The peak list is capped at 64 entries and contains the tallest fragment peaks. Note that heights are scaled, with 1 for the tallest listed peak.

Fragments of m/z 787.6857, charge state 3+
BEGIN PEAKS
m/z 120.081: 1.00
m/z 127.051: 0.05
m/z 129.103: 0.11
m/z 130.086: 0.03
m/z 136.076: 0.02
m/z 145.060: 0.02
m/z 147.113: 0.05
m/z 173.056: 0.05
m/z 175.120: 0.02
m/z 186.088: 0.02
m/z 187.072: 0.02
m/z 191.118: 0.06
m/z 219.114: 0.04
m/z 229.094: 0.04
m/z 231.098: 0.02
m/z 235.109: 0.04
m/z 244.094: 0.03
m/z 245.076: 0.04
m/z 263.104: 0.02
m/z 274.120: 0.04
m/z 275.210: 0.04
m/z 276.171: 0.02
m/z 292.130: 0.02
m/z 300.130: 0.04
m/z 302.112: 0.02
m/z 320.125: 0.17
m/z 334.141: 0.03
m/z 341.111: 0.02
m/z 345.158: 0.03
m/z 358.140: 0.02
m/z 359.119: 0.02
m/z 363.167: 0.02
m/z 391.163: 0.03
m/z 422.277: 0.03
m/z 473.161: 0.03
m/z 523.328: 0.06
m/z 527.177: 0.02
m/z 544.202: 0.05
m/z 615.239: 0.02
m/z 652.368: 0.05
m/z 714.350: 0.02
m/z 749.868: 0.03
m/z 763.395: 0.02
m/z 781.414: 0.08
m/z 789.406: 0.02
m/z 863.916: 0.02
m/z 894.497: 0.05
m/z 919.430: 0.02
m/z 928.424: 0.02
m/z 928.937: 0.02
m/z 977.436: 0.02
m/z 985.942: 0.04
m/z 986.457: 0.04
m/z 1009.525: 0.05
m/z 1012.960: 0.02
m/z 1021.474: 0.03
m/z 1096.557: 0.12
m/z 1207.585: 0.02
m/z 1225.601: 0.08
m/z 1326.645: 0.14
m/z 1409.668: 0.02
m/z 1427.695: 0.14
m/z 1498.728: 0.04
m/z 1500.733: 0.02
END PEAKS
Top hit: GDFADENNATTESDIEETFKK [99%]
Mods: none; Chemical formula: C99H149N25O42; Monoisotopic mass: 2360.0292 Da; Mass error: +2.6 ppm; Bonds covered: 17 of 20; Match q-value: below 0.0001; Precursor neutral mass: 2360.035 Da; Residues the ladder does not order: G1-D2, D5-E6
Ion assignments:
mz,ion
120.081,immonium F
129.103,y1-H2O
130.086,y1-NH3
145.060,a2
147.113,y1
173.056,b2
186.088,NA internal
187.072,AD internal
191.118,FA-CO internal
219.114,FA internal
229.094,NN internal
231.098,TE internal
235.109,DF-CO internal
244.094,EN internal
245.076,DE internal
263.104,DF internal
275.210,y2
276.171,FK internal
292.130,a3
300.130,NNA internal
302.112,b3-H2O
320.125,b3
334.141,DFA internal
341.111,DEN-H2O internal
359.119,DEN internal
363.167,a4
391.163,b4
422.277,y3
473.161,DENN internal
523.328,y4
652.368,y5
714.350,y12++
749.868,y13++
763.395,y6-H2O
781.414,y6
863.916,y15++
894.497,y7
919.430,y16-H2O++
977.436,y17-NH3++
985.942,y17++
1009.525,y8
1012.960,y18-NH3++
1021.474,y18++
1096.557,y9
1207.585,y10-H2O
1225.601,y10
1326.645,y11
1427.695,y12
1498.728,y13

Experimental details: Cleaved with trypsin. Frag. method: HCD.